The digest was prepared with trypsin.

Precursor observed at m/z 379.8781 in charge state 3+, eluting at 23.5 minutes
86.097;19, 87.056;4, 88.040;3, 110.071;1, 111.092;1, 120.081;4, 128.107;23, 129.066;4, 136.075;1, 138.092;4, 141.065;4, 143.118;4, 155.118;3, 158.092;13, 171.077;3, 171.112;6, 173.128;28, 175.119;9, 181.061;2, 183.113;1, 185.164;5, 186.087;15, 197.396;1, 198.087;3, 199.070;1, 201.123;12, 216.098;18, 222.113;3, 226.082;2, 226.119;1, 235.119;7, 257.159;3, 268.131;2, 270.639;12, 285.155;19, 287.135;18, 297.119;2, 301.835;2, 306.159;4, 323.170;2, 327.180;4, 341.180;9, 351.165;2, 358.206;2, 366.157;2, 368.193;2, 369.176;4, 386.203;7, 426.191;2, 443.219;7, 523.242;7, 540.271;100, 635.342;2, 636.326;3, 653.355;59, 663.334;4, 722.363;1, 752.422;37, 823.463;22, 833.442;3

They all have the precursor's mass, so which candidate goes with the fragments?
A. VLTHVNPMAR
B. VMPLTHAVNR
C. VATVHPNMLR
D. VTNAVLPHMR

D, peptide VTNAVLPHMR.

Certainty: confident, 99%
Assignments: imm. L/I = 86.097, imm. N = 87.056, imm. H = 110.071, int(AV-CO) = 143.118, y_1-NH3 = 158.092, int(AV) = 171.112, a_2 = 173.128, y_1 = 175.119, b_2-H2O = 183.113, int(NA) = 186.087, int(TN-H2O) = 198.087, b_2 = 201.123, int(TN) = 216.098, y_3 2+ = 222.113, int(PH) = 235.119, y_4 2+ = 270.639, int(NAV) = 285.155, int(TNA) = 287.135, y_2 = 306.159, y_5 2+ = 327.180, a_4 = 358.206, int(PHM) = 366.157, b_4-H2O = 368.193, b_4-NH3 = 369.176, b_4 = 386.203, y_3-NH3 = 426.191, y_3 = 443.219, y_4-NH3 = 523.242, y_4 = 540.271, y_5-NH3 = 636.326, y_5 = 653.355, y_6 = 752.422, y_7 = 823.463